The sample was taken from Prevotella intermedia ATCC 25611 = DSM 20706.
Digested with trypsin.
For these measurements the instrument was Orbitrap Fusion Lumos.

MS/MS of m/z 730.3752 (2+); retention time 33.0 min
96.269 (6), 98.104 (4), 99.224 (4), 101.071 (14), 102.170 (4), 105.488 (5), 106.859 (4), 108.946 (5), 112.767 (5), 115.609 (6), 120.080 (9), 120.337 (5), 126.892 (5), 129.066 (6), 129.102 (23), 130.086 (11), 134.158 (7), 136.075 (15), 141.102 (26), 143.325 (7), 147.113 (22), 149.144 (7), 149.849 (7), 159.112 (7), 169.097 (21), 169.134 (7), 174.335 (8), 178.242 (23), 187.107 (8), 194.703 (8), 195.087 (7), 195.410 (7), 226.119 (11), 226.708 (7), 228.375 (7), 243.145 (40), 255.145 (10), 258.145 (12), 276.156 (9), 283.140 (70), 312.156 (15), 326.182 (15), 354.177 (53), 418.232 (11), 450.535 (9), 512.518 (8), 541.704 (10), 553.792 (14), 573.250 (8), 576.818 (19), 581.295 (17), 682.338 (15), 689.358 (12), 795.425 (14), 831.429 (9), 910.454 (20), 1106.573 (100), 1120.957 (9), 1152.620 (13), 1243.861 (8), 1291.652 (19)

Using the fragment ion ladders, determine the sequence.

For the precursor at m/z 730.3752 in charge state 2+, the neutral mass is 1458.736 Da.

y series, C-terminal end first, starting from the mass of water plus a proton (19.018):
y1 147.113: +128.095 = K
y2 276.156: +129.043 = E
y4 418.232: +142.076 = a gap consistent with A + A
y5 581.295: +163.063 = Y
y6 682.338: +101.043 = T
y7 795.425: +113.087 = L/I
y8 910.454: +115.029 = D
y10 1106.573: +196.119 = a gap that may be P + V (this step gives no order)
y12 1291.652: +185.079 = a gap that may be A + N, or G + Q (this step gives no order)
Beyond the last y ion, up to the whole peptide (MH+): 168.09 = a gap that may be A + P (this step gives no order)

From the N-terminus, the b series, with one proton (1.007) as its origin:
b2 169.097: +168.090 = a gap that may be A + P (this step gives no order)
b3 226.119: +57.022 = G
b4 354.177: +128.058 = Q

From these steps alone: <gap 168.090>GQ<gap 196.119>DLTY<gap 142.076>EK. Each L may be isoleucine.

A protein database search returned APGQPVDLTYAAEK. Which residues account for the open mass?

The gap of 168.090 is AP, calculated 168.090.
The gap of 196.119 is PV, calculated 196.121.
The gap of 142.076 is AA, calculated 142.074.
Peptide mass: 1458.735 Da (calculated).

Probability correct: 99%
Peaks accounted for: 101.071 -> Imm-Q; 129.102 -> y1-18; 130.086 -> y1-17; 136.075 -> Imm-Y; 141.102 -> a2; 147.113 -> y1; 169.097 -> b2; 226.119 -> b3; 258.145 -> y2-18; 276.156 -> y2; 283.140 -> internal PGQ; 312.156 -> internal PVD; 326.182 -> a4; 354.177 -> b4; 418.232 -> y4; 553.792 -> y10^2+; 581.295 -> y5; 682.338 -> y6; 795.425 -> y7; 910.454 -> y8; 1106.573 -> y10; 1291.652 -> y12